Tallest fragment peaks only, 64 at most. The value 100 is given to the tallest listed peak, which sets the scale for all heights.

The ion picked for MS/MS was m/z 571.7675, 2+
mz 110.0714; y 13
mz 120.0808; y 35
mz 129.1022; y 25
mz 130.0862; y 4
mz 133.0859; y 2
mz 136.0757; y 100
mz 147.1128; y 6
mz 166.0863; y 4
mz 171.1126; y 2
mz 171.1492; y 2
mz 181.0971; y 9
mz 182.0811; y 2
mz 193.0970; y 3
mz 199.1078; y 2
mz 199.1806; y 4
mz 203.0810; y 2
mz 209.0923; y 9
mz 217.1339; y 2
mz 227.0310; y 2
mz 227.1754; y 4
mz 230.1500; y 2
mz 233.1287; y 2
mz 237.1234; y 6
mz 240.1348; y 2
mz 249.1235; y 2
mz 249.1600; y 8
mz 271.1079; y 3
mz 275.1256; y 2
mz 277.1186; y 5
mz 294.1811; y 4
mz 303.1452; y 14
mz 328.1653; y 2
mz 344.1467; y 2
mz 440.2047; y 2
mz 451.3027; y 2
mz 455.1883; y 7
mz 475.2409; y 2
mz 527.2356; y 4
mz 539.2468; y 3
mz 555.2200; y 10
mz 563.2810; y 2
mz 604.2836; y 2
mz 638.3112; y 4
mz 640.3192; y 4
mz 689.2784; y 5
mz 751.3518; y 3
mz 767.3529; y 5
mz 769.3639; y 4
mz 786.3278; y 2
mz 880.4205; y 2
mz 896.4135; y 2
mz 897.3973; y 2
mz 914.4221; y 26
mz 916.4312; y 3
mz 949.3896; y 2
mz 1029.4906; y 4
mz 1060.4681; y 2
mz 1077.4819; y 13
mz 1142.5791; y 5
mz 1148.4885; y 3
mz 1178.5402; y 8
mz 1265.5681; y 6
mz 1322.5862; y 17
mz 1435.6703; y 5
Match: EPFELSHHF
How sure: almost certain
Chemical formula: C54H71N13O15
Mass error: +1.0 ppm
Bond coverage: 7 of 8
Source protein: Microcephalin (MCPH1, Q8NEM0)
Location: 726-734
Observed mass: 1141.520 Da
Residues whose order the peaks leave open: E1-P2
Peak identities: y1 166.0863 | y2 303.1452 | y3 440.2047 | y4 527.2356 | y5 640.3192 | y6 769.3639 | y7 916.4312 | y6-H2O 751.3518 | b2-H2O 209.0923 | a2 199.1078 | internal LSHH 475.2409 | Imm-H 110.0714 | Imm-F 120.0808

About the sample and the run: The sample is from Homo sapiens. Experimental condition: material: lung tumor tissue; clinical group: non-small cell lung carcinoma; extract: MHC class I immunoprecipitation (W6/32), eluted peptides. No protease was used to prepare these peptides. The instrument in this experiment was orbitrap.